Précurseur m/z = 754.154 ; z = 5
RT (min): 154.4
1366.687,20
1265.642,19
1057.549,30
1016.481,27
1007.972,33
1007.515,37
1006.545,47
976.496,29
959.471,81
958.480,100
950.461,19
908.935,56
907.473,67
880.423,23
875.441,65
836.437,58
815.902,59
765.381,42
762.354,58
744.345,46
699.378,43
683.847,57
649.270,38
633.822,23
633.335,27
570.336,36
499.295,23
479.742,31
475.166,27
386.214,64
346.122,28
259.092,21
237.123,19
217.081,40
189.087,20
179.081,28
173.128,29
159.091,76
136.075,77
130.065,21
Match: (+43.01)-YFAHSILTVSEEEWNTGETYTC(+57.02)VVAHEALPNR
Match confidence: probable
Modifications: carbamylation on the N-terminus and carbamidomethylation on C22
Formula: C166H244N44O55S
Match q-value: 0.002
Source protein: Immunoglobulin heavy constant mu (IGHM, P01871)
Species: Homo sapiens
Measured neutral mass: 3765.734 Da
Order not shown by the fragments: Y1-S5, V9-W14, N15-T16, C22-V23, P30-R32
Interpreted peaks:
y3	386.214
y4	499.295
y5	570.336
y6	699.378
y7	836.437
y8	907.473
y9	1006.545
y11	1265.642
y12	1366.687
y12++	683.847
y13++	765.381
y14++	815.902
y15++	880.423
y16++	908.935
y18++	1016.481
b5	649.270
b6	762.354
b7	875.441
b8	976.496
y17-H2O++	950.461
y18-NH3++	1007.972
b6-H2O	744.345
b8-H2O	958.480
b8-H2O++	479.742
b9-H2O	1057.549
a1	179.081
internal SE-CO	189.087
internal SE	217.081
internal EE	259.092
internal SEE	346.122
internal SEEE	475.166
imm. Y	136.075
imm. W	159.091

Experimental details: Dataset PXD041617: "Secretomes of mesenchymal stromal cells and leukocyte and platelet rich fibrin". The biological source of the sample is Homo sapiens. Proteolysis was carried out with trypsin. Spectra were recorded on LTQ Orbitrap Elite using HCD fragmentation.